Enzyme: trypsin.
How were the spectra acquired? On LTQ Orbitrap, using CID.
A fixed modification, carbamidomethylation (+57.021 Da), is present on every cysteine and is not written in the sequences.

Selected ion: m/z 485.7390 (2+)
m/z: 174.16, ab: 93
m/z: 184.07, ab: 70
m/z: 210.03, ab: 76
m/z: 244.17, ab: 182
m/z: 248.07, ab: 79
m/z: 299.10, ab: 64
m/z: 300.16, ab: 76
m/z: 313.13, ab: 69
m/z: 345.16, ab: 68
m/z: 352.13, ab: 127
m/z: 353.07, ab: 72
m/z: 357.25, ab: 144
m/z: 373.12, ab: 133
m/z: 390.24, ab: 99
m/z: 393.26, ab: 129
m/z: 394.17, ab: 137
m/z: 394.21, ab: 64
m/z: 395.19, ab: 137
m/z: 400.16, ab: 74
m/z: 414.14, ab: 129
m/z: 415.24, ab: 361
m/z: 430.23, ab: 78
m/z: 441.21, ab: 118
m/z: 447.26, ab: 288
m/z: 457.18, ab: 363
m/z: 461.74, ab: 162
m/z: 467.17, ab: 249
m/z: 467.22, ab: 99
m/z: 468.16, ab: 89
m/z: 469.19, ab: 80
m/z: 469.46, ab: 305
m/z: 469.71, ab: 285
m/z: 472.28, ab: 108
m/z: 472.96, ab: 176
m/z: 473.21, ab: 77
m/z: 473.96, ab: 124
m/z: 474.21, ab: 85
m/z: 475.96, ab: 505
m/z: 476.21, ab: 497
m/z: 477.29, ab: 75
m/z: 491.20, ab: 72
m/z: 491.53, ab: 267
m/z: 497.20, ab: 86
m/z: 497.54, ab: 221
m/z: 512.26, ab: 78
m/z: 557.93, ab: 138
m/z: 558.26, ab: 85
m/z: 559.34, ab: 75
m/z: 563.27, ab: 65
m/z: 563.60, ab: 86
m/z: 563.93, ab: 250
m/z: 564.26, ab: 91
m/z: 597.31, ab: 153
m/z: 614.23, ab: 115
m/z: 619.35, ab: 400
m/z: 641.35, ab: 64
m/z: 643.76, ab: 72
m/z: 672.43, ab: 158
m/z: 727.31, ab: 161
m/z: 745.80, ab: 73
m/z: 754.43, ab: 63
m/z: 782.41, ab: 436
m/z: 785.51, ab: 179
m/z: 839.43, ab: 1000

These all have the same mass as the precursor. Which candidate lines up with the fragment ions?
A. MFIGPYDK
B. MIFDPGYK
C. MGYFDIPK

C; MGYFDIPK.

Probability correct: 0.99
Fragment assignments:
y(2)	244.17
y(3)	357.25
y(4)	472.28
y(5)	619.35
y(6)	782.41
y(7)	839.43
b(3)	352.13
b(5)	614.23
b(6)	727.31